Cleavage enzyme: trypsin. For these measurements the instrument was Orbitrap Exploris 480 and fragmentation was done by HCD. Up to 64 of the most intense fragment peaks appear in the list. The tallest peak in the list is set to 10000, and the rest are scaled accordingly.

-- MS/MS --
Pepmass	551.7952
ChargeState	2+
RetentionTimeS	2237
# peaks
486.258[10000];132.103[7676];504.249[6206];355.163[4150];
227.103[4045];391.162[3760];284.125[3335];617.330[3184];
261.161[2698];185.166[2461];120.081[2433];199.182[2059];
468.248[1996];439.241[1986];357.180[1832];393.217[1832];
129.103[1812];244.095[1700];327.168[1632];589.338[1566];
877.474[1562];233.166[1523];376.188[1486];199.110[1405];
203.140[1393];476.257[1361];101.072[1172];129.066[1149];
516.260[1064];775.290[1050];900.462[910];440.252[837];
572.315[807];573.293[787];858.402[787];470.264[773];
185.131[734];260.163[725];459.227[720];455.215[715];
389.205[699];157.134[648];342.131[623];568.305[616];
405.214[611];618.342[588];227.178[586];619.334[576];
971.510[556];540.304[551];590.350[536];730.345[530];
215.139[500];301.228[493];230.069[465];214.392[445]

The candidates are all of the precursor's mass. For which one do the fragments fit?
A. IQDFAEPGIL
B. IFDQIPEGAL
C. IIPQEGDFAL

B, which is IFDQIPEGAL.

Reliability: 99%
Peak labels:
m/z 101.072: imm. Q
m/z 120.081: imm. F
m/z 129.066: int. GA
m/z 132.103: y1+
m/z 185.131: y2-H2O+
m/z 199.110: int. PE-CO
m/z 203.140: y2+
m/z 227.103: int. PE
m/z 233.166: a2+
m/z 244.095: int. DQ
m/z 260.163: y3+
m/z 261.161: b2+
m/z 284.125: int. PEG
m/z 355.163: int. PEGA
m/z 357.180: int. DQI
m/z 376.188: b3+
m/z 389.205: y4+
m/z 391.162: int. FDQ
m/z 468.248: y5-H2O+
m/z 476.257: a4+
m/z 486.258: y5+
m/z 504.249: b4+
m/z 589.338: a5+
m/z 617.330: b5+